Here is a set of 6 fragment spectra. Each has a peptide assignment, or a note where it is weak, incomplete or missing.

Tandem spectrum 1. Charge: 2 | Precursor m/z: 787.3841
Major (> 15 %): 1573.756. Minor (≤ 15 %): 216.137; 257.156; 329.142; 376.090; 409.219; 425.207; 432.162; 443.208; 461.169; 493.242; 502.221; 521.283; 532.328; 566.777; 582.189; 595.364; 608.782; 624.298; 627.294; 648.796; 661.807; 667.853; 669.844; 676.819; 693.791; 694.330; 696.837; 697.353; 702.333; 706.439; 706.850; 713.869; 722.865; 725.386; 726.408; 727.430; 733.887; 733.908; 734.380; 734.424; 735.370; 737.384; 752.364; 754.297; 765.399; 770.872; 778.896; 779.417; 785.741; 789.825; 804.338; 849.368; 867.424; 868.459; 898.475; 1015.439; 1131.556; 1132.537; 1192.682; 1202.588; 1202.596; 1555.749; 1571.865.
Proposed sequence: ELEAENYH(+57.02)DIKR
Estimated confidence: 0.20
Other possibilities: ELEAENYHDIK(+57.02)R 0.10; ELEAENYHD(+57.02)IKR 0.05
The peaks do not settle the modification site.
Fragment annotation for the leading candidate: 425.207: b4-18, 443.208: b4, 493.242: y7-17^2, 713.869: y11-18^2, 722.865: y11^2, 849.368: b7, 1131.556: y8, 1202.588: y9, 1573.756: parent

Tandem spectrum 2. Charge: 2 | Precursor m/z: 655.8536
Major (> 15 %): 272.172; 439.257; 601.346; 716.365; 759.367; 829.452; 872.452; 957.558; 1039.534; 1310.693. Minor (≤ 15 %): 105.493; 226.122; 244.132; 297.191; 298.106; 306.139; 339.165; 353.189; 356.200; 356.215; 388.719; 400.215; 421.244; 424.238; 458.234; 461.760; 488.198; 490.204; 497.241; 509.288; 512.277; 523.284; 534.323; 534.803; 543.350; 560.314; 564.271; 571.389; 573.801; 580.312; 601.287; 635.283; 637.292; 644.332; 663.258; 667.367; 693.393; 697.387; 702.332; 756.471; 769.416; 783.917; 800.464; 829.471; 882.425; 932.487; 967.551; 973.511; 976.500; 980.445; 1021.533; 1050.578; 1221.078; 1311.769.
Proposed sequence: ELLT(-18.01)LDEKDPR
Estimated confidence: 0.60
Other possibilities: E(-18.01)LLTLDEKDPR 0.25
The peaks do not settle the modification site.
Fragment annotation for the leading candidate: 272.172: y2, 356.215: b3, 421.244: b4-18, 439.257: b4, 488.198: int. DEKD, 534.323: b5-18, 644.332: y5, 667.367: b6, 759.367: y6, 872.452: y7, 1021.533: b9-18, 1039.534: b9, 1050.578: y9-18, 1310.693: parent

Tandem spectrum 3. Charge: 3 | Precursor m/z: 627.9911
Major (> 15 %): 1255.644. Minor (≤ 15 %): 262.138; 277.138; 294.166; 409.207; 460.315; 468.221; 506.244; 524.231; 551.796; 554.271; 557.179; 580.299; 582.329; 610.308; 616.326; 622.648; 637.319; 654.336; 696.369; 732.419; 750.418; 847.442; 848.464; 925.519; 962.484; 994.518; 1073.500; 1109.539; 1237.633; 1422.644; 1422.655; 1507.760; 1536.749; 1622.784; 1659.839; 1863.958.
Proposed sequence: RAPSVANIGSH(+57.02)C(+57.02)DLSLK
Estimated confidence: 0.30
Other possibilities: RAPSVANIGSHC(+57.02)D(+57.02)LSLK 0.05
The peaks do not settle the modification site.
Fragment annotation for the leading candidate: 460.315: y4, 582.329: b6, 696.369: b7, 848.464: b9-18, 1073.500: y9, 1422.655: b13, 1622.784: b15

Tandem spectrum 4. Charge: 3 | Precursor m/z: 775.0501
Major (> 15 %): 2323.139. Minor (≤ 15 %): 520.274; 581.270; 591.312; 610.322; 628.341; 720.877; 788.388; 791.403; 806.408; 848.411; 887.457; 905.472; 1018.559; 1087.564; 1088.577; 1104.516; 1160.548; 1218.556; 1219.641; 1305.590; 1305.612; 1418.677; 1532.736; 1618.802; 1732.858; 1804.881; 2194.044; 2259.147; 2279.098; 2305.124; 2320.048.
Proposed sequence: KDLYANNVLSGGTTM(+15.99)NPGIADR
Estimated confidence: 0.40
Fragment annotation: 520.274: b4, 591.312: b5, 610.322: y6-18, 628.341: y6, 848.411: b16^2, 1618.802: y16, 1732.858: y17, 2323.139: parent

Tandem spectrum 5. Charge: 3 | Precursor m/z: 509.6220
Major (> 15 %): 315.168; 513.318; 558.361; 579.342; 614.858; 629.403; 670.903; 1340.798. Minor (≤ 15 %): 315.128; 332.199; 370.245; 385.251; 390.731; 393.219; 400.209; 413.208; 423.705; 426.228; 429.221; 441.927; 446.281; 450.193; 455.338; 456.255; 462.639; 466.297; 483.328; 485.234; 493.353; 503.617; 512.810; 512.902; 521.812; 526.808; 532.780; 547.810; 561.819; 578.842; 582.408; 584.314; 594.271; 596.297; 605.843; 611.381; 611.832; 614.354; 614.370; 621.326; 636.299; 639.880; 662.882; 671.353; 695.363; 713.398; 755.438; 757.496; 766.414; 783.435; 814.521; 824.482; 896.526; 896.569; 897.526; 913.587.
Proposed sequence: GELANEVK(+57.02)ALLQGK
Estimated confidence: 0.70
Fragment annotation: 315.168: y3-17, 332.199: y3, 370.245: int. K(+57.02)AL, 485.234: b5, 503.617: parent-18^3, 512.810: y9-18^2, 558.361: y5, 578.842: y10^2, 605.843: y11-17^2, 614.354: y11^2, 629.403: y6, 670.903: y12^2, 814.521: y7, 896.569: y8-17, 913.587: y8, 1340.798: y12

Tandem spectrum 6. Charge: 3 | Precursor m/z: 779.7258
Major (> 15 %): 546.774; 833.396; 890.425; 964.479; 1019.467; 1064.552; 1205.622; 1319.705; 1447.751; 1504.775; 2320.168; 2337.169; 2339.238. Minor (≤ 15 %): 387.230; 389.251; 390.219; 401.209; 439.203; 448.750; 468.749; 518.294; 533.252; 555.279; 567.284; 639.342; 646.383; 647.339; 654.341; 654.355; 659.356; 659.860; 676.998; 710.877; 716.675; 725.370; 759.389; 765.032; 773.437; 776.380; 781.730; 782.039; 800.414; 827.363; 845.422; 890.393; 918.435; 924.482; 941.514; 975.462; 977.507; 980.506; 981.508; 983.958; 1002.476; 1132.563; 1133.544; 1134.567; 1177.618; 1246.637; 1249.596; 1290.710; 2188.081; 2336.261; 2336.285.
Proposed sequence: RNFHVFYQLLEGGEEETLR
Estimated confidence: 0.99
Fragment annotation: 389.251: y3, 401.209: b6^2, 518.294: y4, 546.774: b8^2, 555.279: b4, 647.339: y5, 654.341: b5, 659.860: b10^2, 776.380: y6, 833.396: y7, 890.425: y8, 964.479: b7, 1019.467: y9, 1132.563: y10, 1205.622: b9, 1447.751: b11, 1504.775: b12, 2337.169: parent

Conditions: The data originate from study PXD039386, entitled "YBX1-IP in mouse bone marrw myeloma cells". Sample organism: Mus musculus. Cell lysis, YBX1 immunoprecipitation, SDS-PAGE, in-gel reduction (DTT), alkylation (iodoacetamide) and trypsin digestion, peptide extraction with acetonitrile/formic acid; LC-MS/MS on Q Exactive HF. Protease used: trypsin. Fragment spectra were generated by CID and measured on Q Exactive HF.